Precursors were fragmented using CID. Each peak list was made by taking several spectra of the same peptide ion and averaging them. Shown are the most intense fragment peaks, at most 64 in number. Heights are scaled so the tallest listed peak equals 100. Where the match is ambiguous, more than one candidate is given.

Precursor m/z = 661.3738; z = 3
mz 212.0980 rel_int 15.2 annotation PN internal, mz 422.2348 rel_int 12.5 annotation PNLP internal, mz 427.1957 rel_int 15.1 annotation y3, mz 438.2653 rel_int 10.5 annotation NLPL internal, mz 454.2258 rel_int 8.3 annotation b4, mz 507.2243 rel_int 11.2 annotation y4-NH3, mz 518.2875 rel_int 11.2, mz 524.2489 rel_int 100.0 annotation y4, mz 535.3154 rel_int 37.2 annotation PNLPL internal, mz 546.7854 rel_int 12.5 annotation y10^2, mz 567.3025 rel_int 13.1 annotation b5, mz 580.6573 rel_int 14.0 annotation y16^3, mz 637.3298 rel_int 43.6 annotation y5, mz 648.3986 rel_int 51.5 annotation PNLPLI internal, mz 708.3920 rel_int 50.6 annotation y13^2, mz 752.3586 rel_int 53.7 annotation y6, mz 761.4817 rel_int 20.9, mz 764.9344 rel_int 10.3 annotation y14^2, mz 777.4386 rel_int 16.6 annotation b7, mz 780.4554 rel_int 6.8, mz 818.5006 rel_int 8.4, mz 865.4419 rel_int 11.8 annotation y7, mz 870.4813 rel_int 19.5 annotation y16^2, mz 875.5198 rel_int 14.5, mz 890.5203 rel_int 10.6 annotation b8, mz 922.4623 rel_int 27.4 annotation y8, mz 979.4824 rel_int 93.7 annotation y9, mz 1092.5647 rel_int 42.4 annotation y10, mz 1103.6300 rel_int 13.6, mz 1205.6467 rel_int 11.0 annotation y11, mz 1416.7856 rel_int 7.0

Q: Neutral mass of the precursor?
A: From (m/z − 1.00728) × 3 we get 1981.100 Da.

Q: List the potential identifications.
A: LEPNLPLIIGGIDIPHDR
Reliability: confident